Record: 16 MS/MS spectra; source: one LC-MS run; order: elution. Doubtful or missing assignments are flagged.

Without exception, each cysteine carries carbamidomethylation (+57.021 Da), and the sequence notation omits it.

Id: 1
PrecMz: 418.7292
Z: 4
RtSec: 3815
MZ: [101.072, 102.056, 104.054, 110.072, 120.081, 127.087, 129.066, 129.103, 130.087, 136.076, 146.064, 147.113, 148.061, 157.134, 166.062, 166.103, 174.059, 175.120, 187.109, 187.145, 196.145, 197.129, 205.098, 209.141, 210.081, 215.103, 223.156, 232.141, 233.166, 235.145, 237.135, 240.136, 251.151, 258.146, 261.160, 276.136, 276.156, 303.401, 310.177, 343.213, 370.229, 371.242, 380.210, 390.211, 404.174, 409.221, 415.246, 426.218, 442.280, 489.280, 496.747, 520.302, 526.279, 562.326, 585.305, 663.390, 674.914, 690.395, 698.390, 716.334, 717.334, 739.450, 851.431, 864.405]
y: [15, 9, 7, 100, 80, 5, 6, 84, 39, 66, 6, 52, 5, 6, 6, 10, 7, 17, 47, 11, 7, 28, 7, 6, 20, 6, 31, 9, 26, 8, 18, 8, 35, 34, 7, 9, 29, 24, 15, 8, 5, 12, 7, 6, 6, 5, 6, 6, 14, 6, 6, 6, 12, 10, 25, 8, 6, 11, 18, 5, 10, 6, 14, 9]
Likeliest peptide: unknown

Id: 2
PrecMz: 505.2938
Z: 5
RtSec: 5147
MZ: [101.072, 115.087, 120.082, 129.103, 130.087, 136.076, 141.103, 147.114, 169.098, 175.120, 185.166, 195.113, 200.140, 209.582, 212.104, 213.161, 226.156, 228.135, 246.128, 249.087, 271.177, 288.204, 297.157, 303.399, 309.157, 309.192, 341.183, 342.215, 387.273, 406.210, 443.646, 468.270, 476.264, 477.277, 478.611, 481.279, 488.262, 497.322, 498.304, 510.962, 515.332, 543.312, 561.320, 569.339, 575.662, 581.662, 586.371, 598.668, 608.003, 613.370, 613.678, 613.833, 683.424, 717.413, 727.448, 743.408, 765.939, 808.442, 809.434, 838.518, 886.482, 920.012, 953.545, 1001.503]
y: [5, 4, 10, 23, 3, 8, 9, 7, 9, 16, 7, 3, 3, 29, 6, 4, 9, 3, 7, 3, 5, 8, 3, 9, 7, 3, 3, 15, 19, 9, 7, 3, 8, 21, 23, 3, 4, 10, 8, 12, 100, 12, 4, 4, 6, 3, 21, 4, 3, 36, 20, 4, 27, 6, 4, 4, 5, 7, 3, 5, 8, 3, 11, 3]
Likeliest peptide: LRITEPKDPSKPAPPPNPAQVLR isolated at M+1 (0.98)
Fragment matches:
* 101.072 = immonium Q
* 141.103 = int. PA-CO
* 169.098 = int. PA
* 175.120 = y1
* 185.166 = int. VL-CO
* 195.113 = int. PP
* 200.140 = int. QV-CO
* 212.104 = int. PN
* 213.161 = int. VL
* 226.156 = int. PK
* 228.135 = int. QV
* 271.177 = y2-NH3
* 288.204 = y2
* 297.157 = int. PAQ
* 309.157 = int. PPN
* 341.183 = int. PKD
* 342.215 = y6++
* 387.273 = y3
* 406.210 = int. PPPN
* 468.270 = b8-H2O++
* 477.277 = b8++
* 478.611 = b13+++
* 481.279 = int. PSKPA
* 497.322 = y4-H2O
* 498.304 = y4-NH3
* 510.962 = b14+++
* 515.332 = y4
* 543.312 = b15+++
* 569.339 = y5-NH3
* 575.662 = b16+++
* 586.371 = y5
* 613.370 = b5
* 613.678 = b17+++
* 683.424 = y6
* 717.413 = b13++
* 765.939 = b14++
* 838.518 = b7
* 920.012 = b17++
* 953.545 = b8

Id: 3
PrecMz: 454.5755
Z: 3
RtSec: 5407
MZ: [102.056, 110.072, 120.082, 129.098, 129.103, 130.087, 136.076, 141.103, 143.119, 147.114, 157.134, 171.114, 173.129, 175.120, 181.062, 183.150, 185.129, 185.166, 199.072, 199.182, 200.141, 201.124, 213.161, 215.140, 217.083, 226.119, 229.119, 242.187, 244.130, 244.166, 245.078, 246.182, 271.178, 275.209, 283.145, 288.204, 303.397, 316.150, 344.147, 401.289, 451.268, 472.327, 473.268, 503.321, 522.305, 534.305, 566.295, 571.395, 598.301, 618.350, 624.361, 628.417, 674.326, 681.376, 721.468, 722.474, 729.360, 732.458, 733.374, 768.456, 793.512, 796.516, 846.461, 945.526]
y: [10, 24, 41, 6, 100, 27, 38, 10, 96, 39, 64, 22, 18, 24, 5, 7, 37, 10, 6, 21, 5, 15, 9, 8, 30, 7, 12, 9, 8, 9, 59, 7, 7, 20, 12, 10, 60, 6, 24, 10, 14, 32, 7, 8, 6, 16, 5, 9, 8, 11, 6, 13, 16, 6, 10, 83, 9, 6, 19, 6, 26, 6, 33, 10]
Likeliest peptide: AVDEVLDDIDKK isolated at M+2 (0.99)
Fragment matches:
* 102.056 = immonium E
* 129.103 = y1-H2O
* 130.087 = y1-NH3
* 143.119 = a2
* 147.114 = y1
* 171.114 = b2
* 275.209 = y2
* 344.147 = int. VDE
* 473.268 = y8++
* 503.321 = y4
* 598.301 = b11-H2O++
* 618.350 = y5
* 733.374 = y6
* 846.461 = y7
* 945.526 = y8

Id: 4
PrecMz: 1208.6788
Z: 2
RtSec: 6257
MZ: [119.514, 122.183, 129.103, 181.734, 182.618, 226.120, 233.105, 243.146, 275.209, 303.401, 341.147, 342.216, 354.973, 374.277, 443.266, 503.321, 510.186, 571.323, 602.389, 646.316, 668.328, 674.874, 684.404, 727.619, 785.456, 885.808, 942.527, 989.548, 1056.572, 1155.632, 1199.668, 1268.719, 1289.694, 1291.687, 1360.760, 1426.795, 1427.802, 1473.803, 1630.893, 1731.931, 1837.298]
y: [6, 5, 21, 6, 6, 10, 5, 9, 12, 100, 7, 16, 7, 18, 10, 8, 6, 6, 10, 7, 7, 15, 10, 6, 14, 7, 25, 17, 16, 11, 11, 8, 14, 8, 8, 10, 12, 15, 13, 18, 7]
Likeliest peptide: NKVTQLTGFGTIVNPNEVEVKK isolated at M+1 (0.99)
Fragment matches:
* 129.103 = y1-H2O
* 226.120 = b2-NH3
* 243.146 = b2
* 275.209 = y2
* 341.147 = int. PNE
* 342.216 = b3
* 374.277 = y3
* 443.266 = b4
* 503.321 = y4
* 571.323 = b5
* 602.389 = y5
* 668.328 = int. PNEVEV
* 684.404 = b6
* 785.456 = b7
* 942.527 = y8
* 989.548 = b9
* 1056.572 = y9
* 1155.632 = y10
* 1199.668 = precursor-NH3++
* 1268.719 = y11
* 1426.795 = y13
* 1427.802 = y13 13C
* 1473.803 = b14
* 1630.893 = y15
* 1731.931 = y16

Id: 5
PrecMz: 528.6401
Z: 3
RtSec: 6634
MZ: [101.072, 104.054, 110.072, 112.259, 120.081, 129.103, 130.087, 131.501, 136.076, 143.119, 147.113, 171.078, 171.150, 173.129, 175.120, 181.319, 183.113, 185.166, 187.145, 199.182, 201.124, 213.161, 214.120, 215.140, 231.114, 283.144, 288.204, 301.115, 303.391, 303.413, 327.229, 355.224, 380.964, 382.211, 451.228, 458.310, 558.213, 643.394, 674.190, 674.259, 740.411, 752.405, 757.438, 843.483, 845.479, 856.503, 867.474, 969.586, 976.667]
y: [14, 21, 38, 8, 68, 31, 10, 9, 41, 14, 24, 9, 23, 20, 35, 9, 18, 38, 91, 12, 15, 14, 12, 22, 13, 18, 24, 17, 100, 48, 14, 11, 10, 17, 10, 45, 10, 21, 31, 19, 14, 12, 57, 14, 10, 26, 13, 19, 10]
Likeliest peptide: TLGGADVLVNNAGIIR isolated at M+1 (0.99)
Fragment matches:
* 175.120 = y1
* 187.145 = a2
* 215.140 = b2
* 288.204 = y2
* 301.115 = int. GGAD
* 382.211 = b5-H2O
* 458.310 = y4
* 643.394 = y6
* 740.411 = y7-NH3
* 757.438 = y7
* 856.503 = y8
* 969.586 = y9

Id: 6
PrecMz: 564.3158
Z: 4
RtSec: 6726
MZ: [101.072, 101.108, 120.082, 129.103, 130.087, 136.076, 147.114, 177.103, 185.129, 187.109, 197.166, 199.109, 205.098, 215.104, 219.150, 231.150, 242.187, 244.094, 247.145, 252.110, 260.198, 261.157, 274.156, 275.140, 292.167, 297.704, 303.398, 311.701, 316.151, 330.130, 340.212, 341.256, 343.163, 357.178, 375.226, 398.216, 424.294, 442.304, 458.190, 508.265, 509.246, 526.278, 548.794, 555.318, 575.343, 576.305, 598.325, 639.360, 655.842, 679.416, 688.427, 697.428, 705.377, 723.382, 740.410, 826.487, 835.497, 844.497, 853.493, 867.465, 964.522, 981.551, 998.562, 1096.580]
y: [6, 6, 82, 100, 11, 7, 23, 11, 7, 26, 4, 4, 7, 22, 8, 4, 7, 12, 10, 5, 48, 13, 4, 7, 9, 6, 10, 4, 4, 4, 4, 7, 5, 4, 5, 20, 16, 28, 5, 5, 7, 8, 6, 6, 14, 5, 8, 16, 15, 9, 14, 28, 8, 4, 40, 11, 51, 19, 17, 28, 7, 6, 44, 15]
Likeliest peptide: KLVTPTGFVDVDQLTLQHNK isolated at M+1 (0.99)
Fragment matches:
* 101.072 = immonium Q
* 101.108 = a1
* 120.082 = immonium F
* 129.103 = y1-H2O
* 130.087 = y1-NH3
* 147.114 = y1
* 177.103 = int. GF-CO
* 187.109 = int. VD-CO
* 199.109 = int. TP
* 205.098 = int. GF
* 215.104 = int. VD
* 219.150 = int. FV-CO
* 242.187 = b2
* 244.094 = int. DQ
* 247.145 = int. FV
* 252.110 = int. HN
* 261.157 = y2
* 311.701 = b6-H2O++
* 330.130 = int. DVD
* 340.212 = b7-H2O++
* 341.256 = b3
* 343.163 = int. VDQ
* 357.178 = int. DQL
* 398.216 = y3
* 424.294 = b4-H2O
* 442.304 = b4
* 458.190 = int. DVDQ
* 508.265 = y4-H2O
* 509.246 = y4-NH3
* 526.278 = y4
* 548.794 = y9++
* 598.325 = y10++
* 639.360 = y5
* 655.842 = y11++
* 679.416 = b7-H2O
* 697.428 = b7
* 705.377 = y12++
* 723.382 = y6-NH3
* 740.410 = y6
* 826.487 = b8-H2O
* 844.497 = b8
* 853.493 = y7
* 964.522 = y8-NH3
* 981.551 = y8
* 1096.580 = y9

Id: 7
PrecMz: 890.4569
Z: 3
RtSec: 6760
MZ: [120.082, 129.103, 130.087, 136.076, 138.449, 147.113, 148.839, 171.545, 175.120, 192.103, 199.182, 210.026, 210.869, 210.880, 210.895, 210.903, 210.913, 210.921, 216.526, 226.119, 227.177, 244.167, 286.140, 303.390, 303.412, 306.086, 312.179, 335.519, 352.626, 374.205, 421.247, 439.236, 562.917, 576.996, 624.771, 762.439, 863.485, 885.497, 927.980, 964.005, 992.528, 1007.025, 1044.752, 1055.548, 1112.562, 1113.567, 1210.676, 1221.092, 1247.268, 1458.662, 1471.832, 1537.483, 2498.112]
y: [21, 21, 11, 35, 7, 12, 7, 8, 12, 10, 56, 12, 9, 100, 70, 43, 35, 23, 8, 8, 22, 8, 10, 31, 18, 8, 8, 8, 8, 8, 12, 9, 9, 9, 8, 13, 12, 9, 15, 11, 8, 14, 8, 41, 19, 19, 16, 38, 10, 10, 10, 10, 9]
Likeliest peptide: ILGCNPSAMTLQGTNTYLLGSGSRR isolated at M+2 (0.90)
Fragment matches:
* 136.076 = immonium Y
* 175.120 = y1
* 199.182 = a2
* 227.177 = b2
* 927.980 = y17++
* 1007.025 = y19++
* 1055.548 = y20++
* 1112.562 = y21++
* 1221.092 = y23++

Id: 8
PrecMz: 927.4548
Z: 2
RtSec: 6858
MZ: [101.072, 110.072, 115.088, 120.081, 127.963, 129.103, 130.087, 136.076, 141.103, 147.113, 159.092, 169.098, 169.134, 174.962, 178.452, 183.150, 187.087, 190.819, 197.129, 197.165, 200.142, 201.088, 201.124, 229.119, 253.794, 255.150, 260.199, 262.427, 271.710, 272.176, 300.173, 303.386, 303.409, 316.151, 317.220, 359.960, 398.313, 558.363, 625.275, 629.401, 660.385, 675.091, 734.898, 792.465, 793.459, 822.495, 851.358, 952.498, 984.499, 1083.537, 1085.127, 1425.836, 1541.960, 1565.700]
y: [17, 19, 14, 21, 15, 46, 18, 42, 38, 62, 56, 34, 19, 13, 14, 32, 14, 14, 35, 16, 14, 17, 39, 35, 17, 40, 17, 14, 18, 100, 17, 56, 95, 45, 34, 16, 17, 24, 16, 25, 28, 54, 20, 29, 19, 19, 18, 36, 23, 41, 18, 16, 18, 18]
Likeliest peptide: WINNNQMCYALQAVK isolated at M+1 (0.98)
Fragment matches:
* 101.072 = immonium Q
* 129.103 = y1-H2O
* 130.087 = y1-NH3
* 136.076 = immonium Y
* 147.113 = y1
* 159.092 = immonium W
* 272.176 = a2
* 300.173 = b2
* 317.220 = y3
* 558.363 = y5
* 625.275 = b5-NH3
* 629.401 = y6
* 792.465 = y7
* 952.498 = y8
* 1083.537 = y9

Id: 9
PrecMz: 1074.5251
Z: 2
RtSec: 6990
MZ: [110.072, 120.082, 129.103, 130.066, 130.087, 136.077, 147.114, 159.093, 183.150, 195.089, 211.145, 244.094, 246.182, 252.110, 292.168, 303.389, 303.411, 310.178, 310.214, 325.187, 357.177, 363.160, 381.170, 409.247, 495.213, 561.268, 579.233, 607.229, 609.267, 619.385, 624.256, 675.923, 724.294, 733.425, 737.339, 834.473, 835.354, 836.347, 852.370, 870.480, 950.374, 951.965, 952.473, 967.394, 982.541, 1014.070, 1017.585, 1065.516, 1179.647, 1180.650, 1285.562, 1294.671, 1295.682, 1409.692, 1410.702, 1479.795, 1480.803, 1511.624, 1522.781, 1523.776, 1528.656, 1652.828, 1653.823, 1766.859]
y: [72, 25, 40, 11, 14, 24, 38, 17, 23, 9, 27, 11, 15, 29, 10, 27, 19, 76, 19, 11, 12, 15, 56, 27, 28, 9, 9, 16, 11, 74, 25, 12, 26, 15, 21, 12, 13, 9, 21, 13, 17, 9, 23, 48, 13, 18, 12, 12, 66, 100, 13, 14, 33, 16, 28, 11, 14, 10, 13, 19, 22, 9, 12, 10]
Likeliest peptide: WGHNELDDPTFTNPLVYK isolated at M+2 (0.99)
Fragment matches:
* 110.072 = immonium H
* 120.082 = immonium F
* 129.103 = y1-H2O
* 130.087 = y1-NH3
* 136.077 = immonium Y
* 147.114 = y1
* 159.093 = immonium W
* 183.150 = int. PL-CO
* 195.089 = int. GH
* 211.145 = int. PL
* 244.094 = int. NE
* 252.110 = int. HN
* 292.168 = y2-H2O
* 310.178 = y2
* 310.214 = int. PLV
* 325.187 = int. NPL
* 357.177 = int. NEL
* 363.160 = b3-H2O
* 381.170 = b3
* 409.247 = y3
* 495.213 = b4
* 561.268 = int. PTFTN
* 607.229 = b5-NH3
* 619.385 = y5
* 624.256 = b5
* 733.425 = y6
* 737.339 = b6
* 834.473 = y7
* 852.370 = b7
* 950.374 = b8-NH3
* 951.965 = y16++
* 952.473 = y16++ 13C
* 967.394 = b8
* 1179.647 = y10
* 1180.650 = y10 13C
* 1294.671 = y11
* 1295.682 = y11 13C
* 1409.692 = y12
* 1410.702 = y12 13C
* 1522.781 = y13
* 1523.776 = y13 13C

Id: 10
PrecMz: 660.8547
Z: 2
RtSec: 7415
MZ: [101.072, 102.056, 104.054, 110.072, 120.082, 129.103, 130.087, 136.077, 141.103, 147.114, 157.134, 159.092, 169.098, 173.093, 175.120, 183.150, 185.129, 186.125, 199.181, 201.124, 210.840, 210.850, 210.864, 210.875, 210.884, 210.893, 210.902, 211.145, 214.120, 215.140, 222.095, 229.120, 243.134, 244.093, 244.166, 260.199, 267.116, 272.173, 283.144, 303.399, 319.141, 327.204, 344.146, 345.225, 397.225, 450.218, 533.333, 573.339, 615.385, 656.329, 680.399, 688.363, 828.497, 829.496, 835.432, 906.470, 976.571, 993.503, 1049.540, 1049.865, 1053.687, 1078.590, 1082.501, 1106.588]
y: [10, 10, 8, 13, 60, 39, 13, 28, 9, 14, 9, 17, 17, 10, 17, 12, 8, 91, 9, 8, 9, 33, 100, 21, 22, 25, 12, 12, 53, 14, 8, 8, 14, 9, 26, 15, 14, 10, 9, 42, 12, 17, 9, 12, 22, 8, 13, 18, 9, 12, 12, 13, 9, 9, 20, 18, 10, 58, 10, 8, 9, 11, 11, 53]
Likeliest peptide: NVLSAFDVEGIR isolated at M+1 (0.99)
Fragment matches:
* 102.056 = immonium E
* 120.082 = immonium F
* 175.120 = y1
* 186.125 = a2
* 214.120 = b2
* 327.204 = b3
* 344.146 = int. DVE
* 345.225 = y3
* 573.339 = y5
* 688.363 = y6
* 835.432 = y7
* 906.470 = y8
* 993.503 = y9
* 1106.588 = y10

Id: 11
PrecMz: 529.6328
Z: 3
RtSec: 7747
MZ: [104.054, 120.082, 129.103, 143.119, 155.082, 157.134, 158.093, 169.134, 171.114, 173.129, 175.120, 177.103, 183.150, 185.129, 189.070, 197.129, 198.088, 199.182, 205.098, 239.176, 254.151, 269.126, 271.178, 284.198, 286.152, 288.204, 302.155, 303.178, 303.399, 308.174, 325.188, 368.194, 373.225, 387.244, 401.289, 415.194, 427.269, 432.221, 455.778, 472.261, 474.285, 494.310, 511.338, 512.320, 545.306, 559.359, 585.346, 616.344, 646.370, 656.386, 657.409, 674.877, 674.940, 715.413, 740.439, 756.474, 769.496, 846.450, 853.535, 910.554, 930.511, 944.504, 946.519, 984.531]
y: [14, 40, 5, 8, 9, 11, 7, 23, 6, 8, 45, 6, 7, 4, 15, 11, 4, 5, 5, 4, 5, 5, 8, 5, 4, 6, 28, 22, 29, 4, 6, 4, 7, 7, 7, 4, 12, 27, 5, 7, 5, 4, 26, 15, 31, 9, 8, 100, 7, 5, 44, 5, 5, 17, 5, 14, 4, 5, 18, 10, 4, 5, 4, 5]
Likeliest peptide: MGLIGLANTVAIEGAR isolated at M+1 (0.99)
Fragment matches:
* 104.054 = immonium M
* 143.119 = int. GL-CO
* 157.134 = int. LA-CO
* 158.093 = y1-NH3
* 171.114 = int. GL
* 175.120 = y1
* 185.129 = int. LA
* 189.070 = b2
* 284.198 = int. GLI
* 286.152 = y3-NH3
* 302.155 = b3
* 303.178 = y3
* 415.194 = y4-NH3
* 432.221 = y4
* 472.261 = b5
* 545.306 = y5
* 585.346 = b6
* 616.344 = y6
* 656.386 = b7
* 715.413 = y7
* 930.511 = y9

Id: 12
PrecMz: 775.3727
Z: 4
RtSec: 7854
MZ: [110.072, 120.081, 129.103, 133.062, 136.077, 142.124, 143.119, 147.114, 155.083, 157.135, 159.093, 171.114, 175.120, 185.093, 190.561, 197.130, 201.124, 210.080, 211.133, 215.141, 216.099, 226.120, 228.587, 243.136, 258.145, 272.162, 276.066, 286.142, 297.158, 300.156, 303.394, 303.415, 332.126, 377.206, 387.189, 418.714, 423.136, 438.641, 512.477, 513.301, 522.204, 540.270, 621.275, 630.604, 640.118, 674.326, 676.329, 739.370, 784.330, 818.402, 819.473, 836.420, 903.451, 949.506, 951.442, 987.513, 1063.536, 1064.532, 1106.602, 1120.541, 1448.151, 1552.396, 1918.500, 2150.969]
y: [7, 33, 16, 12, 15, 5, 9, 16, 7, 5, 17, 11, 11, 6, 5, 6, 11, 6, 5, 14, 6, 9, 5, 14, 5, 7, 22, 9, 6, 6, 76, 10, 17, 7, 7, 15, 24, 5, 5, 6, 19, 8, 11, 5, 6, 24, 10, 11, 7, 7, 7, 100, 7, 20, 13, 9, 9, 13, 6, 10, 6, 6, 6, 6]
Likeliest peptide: DCFVVYIGSHGDN(deam)GASIADAVLPGAAYTEK (0.45) or DCFVVYIGSHGDNGASIADAVLPGAAYTEK isolated at M+1 (0.45)
Deamidation and a 13C precursor both add about 1 Da.
Fragment matches for the leading candidate:
* 110.072 = immonium H
* 120.081 = immonium F
* 129.103 = y1-H2O
* 136.077 = immonium Y
* 143.119 = int. IG-CO
* 147.114 = y1
* 155.083 = int. PG
* 171.114 = int. IG
* 201.124 = int. SI
* 216.099 = int. GAS
* 226.120 = int. PGA
* 258.145 = y2-H2O
* 272.162 = int. ASI
* 276.066 = b2
* 286.142 = int. DAV
* 297.158 = int. PGAA
* 300.156 = int. IAD
* 377.206 = y3
* 387.189 = int. SIAD
* 418.714 = y8++
* 423.136 = b3
* 522.204 = b4
* 540.270 = y4
* 621.275 = b5
* 739.370 = y7
* 818.402 = y8-H2O
* 836.420 = y8
* 949.506 = y9

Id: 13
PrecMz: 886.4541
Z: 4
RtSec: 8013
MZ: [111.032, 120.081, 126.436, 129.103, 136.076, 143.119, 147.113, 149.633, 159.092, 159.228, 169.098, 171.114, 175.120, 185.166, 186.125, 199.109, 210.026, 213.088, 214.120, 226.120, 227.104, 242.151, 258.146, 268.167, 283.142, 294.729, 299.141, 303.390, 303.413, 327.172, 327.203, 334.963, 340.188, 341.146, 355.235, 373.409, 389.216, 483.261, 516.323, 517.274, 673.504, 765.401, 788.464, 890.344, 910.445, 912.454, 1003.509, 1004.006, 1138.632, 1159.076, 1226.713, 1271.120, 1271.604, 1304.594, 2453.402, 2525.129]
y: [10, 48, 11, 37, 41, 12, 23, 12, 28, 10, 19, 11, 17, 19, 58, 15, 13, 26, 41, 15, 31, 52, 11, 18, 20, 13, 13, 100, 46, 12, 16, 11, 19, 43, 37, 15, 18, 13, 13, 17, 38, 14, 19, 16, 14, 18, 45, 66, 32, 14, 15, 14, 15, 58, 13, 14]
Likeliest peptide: GLPENPNAFGPLTNLPDYTYLDGRPTPLGANQK isolated at M+2 (0.65) or GLPENPN(deam)AFGPLTNLPDYTYLDGRPTPLGANQK isolated at M+1 (0.10) or GLPEN(deam)PNAFGPLTNLPDYTYLDGRPTPLGANQK isolated at M+1 (0.10) or GLPENPNAFGPLTN(deam)LPDYTYLDGRPTPLGANQK isolated at M+1 (0.10)
Deamidation and a 13C precursor both add about 1 Da.
Fragment matches for the leading candidate:
* 120.081 = immonium F
* 129.103 = y1-H2O
* 136.076 = immonium Y
* 143.119 = a2
* 147.113 = y1
* 171.114 = b2
* 242.151 = int. LGA
* 258.146 = y2-NH3
* 268.167 = b3
* 283.142 = int. PNA
* 340.188 = int. LPE
* 341.146 = int. PEN
* 389.216 = y3
* 517.274 = y5
* 1003.509 = y18++
* 1004.006 = y18++ 13C
* 1138.632 = y11
* 1159.076 = y21-NH3++

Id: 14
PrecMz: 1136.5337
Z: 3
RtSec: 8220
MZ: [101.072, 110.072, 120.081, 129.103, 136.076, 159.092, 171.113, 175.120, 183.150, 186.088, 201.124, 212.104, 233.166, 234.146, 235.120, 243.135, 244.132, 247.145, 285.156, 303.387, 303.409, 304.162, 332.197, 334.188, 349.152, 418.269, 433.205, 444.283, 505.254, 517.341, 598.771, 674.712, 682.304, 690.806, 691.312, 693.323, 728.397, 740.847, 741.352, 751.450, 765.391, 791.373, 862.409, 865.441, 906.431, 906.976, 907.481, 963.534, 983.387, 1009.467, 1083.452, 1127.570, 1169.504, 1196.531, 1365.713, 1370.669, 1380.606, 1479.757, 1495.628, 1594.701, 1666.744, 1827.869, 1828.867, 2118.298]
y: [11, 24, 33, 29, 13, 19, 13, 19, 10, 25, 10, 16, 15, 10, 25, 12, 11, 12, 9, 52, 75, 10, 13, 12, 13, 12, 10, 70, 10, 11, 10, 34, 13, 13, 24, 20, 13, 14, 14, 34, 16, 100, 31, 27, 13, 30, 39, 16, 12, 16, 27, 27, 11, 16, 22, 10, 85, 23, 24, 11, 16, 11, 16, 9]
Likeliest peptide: WTHAGADSAADLGQVFIAVDPNCFAPNFEER isolated at M+2 (0.90)
Fragment matches:
* 101.072 = immonium Q
* 110.072 = immonium H
* 120.081 = immonium F
* 159.092 = immonium W
* 175.120 = y1
* 285.156 = int. GQV
* 304.162 = y2
* 332.197 = int. FIA
* 433.205 = y3
* 598.771 = b12++
* 682.304 = b14-H2O++
* 690.806 = y11++
* 691.312 = b14++
* 740.847 = b15++
* 741.352 = b15++ 13C
* 791.373 = y6
* 862.409 = y7
* 1009.467 = y8
* 1083.452 = b11
* 1169.504 = y9
* 1196.531 = b12
* 1380.606 = y11
* 1495.628 = y12
* 1594.701 = y13

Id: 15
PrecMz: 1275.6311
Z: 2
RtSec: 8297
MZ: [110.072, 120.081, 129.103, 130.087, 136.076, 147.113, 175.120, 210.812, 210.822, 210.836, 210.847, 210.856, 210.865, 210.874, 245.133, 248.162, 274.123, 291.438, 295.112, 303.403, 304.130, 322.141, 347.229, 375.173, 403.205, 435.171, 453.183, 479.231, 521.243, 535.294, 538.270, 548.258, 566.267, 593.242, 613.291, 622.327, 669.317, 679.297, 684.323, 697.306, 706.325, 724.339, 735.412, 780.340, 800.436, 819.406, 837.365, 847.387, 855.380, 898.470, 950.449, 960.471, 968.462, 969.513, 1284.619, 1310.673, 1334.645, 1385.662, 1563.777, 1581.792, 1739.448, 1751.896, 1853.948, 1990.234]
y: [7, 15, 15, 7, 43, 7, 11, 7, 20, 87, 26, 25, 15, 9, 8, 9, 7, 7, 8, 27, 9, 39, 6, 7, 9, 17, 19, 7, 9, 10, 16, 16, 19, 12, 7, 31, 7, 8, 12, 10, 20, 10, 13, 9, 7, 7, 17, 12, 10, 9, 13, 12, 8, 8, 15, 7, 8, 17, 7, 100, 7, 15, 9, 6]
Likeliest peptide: SAYMLMTGLPVTGEEAYISGMVTK isolated at M+1 (0.99)
Fragment matches:
* 129.103 = y1-H2O
* 130.087 = y1-NH3
* 136.076 = immonium Y
* 147.113 = y1
* 245.133 = int. ML
* 248.162 = y2
* 295.112 = int. YM
* 304.130 = b3-H2O
* 322.141 = b3
* 347.229 = y3
* 375.173 = int. SGMV
* 403.205 = int. LMTG
* 435.171 = b4-H2O
* 453.183 = b4
* 479.231 = int. AYML
* 535.294 = y5
* 538.270 = a5
* 548.258 = b5-H2O
* 566.267 = b5
* 622.327 = y6
* 669.317 = a6
* 679.297 = b6-H2O
* 697.306 = b6
* 735.412 = y7
* 780.340 = b7-H2O
* 837.365 = b8-H2O
* 855.380 = b8
* 898.470 = y8
* 950.449 = b9-H2O
* 968.462 = b9
* 969.513 = y9
* 1284.619 = y12
* 1385.662 = y13
* 1563.777 = y15-H2O
* 1581.792 = y15
* 1751.896 = y17

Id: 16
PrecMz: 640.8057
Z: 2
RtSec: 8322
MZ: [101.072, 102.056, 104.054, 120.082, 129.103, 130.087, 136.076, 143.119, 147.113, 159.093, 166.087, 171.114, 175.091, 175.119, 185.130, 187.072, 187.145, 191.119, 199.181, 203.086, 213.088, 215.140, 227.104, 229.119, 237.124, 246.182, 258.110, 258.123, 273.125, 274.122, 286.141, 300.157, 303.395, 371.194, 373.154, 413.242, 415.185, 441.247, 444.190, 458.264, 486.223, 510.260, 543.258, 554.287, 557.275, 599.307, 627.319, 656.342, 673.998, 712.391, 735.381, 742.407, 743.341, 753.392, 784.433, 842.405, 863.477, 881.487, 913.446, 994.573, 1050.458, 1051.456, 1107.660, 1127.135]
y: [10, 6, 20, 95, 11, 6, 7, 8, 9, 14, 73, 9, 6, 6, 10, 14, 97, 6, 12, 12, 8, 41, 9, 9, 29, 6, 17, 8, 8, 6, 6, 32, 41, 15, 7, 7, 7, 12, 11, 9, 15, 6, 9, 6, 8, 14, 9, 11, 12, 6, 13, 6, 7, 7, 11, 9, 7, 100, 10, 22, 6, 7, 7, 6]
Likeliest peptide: VADWALGEAMAF (0.99)
Fragment matches:
* 102.056 = immonium E
* 104.054 = immonium M
* 120.082 = immonium F
* 143.119 = a2
* 159.093 = immonium W
* 166.087 = y1
* 171.114 = b2
* 237.124 = y2
* 258.110 = int. GEA
* 274.122 = int. AMA
* 286.141 = b3
* 300.157 = int. LGE
* 371.194 = int. ALGE
* 373.154 = int. ADW
* 444.190 = int. ADWA
* 543.258 = b5
* 656.342 = b6
* 842.405 = b8
* 913.446 = b9

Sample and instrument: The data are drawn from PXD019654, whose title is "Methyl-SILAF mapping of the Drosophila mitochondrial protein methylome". The sample under study is from Drosophila melanogaster. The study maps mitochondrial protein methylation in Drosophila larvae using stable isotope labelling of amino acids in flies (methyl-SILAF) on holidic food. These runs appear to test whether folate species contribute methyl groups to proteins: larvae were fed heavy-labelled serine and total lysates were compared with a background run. Proteins were digested with trypsin. Which fragmentation method? HCD.